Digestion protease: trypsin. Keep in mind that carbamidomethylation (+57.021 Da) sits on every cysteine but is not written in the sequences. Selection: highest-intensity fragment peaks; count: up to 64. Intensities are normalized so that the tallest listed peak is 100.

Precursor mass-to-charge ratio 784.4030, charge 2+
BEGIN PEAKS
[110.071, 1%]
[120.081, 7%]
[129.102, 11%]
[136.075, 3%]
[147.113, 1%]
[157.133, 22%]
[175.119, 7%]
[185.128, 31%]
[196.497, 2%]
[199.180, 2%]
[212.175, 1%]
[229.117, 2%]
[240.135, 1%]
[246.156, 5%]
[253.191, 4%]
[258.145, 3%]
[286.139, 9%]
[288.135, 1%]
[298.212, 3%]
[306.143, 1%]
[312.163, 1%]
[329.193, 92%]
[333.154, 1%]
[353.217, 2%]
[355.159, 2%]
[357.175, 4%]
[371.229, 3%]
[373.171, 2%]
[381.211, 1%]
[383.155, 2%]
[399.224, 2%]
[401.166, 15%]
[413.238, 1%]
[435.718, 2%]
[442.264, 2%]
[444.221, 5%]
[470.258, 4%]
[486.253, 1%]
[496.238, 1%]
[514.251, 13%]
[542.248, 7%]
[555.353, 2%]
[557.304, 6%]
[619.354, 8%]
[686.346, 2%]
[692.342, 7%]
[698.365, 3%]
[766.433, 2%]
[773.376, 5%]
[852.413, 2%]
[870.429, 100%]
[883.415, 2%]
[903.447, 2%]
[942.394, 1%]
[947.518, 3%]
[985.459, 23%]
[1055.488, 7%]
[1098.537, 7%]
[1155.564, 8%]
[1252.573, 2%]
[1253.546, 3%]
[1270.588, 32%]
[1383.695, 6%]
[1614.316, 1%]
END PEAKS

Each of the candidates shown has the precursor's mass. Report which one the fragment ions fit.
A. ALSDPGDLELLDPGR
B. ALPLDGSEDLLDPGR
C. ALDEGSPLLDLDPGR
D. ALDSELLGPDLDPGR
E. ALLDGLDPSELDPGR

E fits best. Counting the matched b and y ions gives 7 for A, 7 for B, 7 for C, 7 for D and 18 for E.

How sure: very strong, 99%
Explained peaks:
175.119  y1 +R
329.193  y3 +PG
444.221  y4 +D
557.304  y5 +L
686.346  y6 +E
773.376  y7 +S
870.429  y8 +P
435.718  y8(2+)
985.459  y9 +D
1098.537  y10 +L
1155.564  y11 +G
1270.588  y12 +D
692.342  y13(2+) +L
185.128  b2 +AL
298.212  b3 +L
413.238  b4 +D
470.258  b5 +G
698.365  b7 +LD
312.163  y3-17
852.413  y8-18
1252.573  y12-18
1253.546  y12-17
157.133  a2
442.264  a5
229.117  int LD
286.139  int LDG
399.224  int LLDG
401.166  int DGLD
542.248  int PSELD